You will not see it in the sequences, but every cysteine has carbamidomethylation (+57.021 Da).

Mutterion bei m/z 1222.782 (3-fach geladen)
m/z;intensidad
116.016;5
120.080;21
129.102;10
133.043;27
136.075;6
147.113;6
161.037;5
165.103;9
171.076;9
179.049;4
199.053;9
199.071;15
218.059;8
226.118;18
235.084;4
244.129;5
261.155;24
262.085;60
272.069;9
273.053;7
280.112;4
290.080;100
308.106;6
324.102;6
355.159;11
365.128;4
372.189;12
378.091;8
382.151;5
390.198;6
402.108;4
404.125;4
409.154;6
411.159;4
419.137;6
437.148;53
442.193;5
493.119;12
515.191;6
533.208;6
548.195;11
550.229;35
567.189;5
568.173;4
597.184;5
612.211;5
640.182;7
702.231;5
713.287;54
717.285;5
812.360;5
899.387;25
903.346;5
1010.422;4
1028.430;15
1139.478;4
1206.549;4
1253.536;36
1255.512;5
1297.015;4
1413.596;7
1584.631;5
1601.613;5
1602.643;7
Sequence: CEFCGCDFSGEAYESHEGMCPQESVYCENK (confidence 90%)
Chemical formula: C149H212N40O57S6
Peak identities: 290.080 b2, 262.085 a2, 713.287 y5, 437.148 b3, 1253.536 y10, 550.229 y4, 133.043 a1, 899.387 y7, 261.155 y2, 120.080 imm. F, 226.118 int. PQ, 1028.430 y8, 493.119 int. CGCD, 372.189 y3-H2O, 355.159 int. PQE, 129.102 y1-H2O, 272.069 b2-H2O, 378.091 int. CGC, 218.059 int. CG, 1413.596 y11, 147.113 y1, 515.191 int. CPQE, 533.208 y4-NH3, 136.075 imm. Y, 409.154 a3, 419.137 b3-H2O, 390.198 y3, 324.102 int. YC, 308.106 int. FC, 244.129 y2-NH3, 442.193 int. PQES, 1584.631 y13-NH3, 567.189 int. YCEN, 597.184 b4, 812.360 y6, 1601.613 y13, 411.159 int. SHEG, 404.125 int. CEN, 365.128 int. FCG, 1139.478 y9-NH3, 1010.422 y8-H2O, 280.112 int. FC-CO

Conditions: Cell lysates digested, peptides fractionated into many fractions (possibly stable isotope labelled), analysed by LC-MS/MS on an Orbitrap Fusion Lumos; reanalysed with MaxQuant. Sample conditions: material: cells. Enzyme used for proteolysis: trypsin. Tandem mass spectra were obtained on Orbitrap Fusion Lumos.